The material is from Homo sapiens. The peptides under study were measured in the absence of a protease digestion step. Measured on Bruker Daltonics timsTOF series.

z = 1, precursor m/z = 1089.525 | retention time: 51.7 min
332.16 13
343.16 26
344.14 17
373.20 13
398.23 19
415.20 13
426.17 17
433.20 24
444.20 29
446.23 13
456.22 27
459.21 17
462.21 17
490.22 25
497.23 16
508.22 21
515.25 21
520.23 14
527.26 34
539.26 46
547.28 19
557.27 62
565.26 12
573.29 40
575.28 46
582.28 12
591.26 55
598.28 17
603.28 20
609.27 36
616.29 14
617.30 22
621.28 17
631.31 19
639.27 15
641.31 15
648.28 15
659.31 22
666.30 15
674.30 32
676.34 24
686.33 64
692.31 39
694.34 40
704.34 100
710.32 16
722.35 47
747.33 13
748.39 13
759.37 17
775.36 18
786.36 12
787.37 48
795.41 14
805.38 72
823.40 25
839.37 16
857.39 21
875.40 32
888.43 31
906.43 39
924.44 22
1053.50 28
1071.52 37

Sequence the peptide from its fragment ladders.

The neutral mass is 1088.518 Da for the 1+ precursor at m/z 1089.525.

Reading from the C-terminal end, the y series starts at water plus a proton (19.018):
y 515.25: +496.23 = residues left unassigned
y 616.29: +101.04 = T
y 747.33: +131.04 = M
y 875.40: +128.07 = a gap that could be Q, or A + G
Intact peptide (MH+) less the final y ion: 214.13 = a gap that could be L/I + T

b fragments, read from the N-terminus, starting with one proton (1.007):
b 575.28: +574.27 = residues left unassigned
b 722.35: +147.07 = F
b 823.40: +101.05 = T
b 924.44: +101.04 = T
Step from the final b ion to the whole peptide (MH+ - H2O): 147.07 = F

Reading, N- to C-terminus: (214.13 Da)(128.07 Da)MTFTTF (unresolved stretches are given as masses).

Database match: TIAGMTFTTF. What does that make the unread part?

214.13 Da is TI, whose residues add up to 214.132.
128.07 Da is AG, whose residues add up to 128.059.
Total: 1088.521 Da calculated, 1088.518 Da from the precursor.

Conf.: confident
Peaks accounted for: 456.22 b5-H2O, 497.23 y4-H2O, 515.25 y4, 547.28 a6, 557.27 b6-H2O, 575.28 b6, 598.28 y5-H2O, 616.29 y5, 704.34 b7-H2O, 722.35 b7, 747.33 y6, 795.41 a8, 805.38 b8-H2O, 823.40 b8, 857.39 y8-H2O, 875.40 y8, 906.43 b9-H2O, 924.44 b9, 1071.52 prec-H2O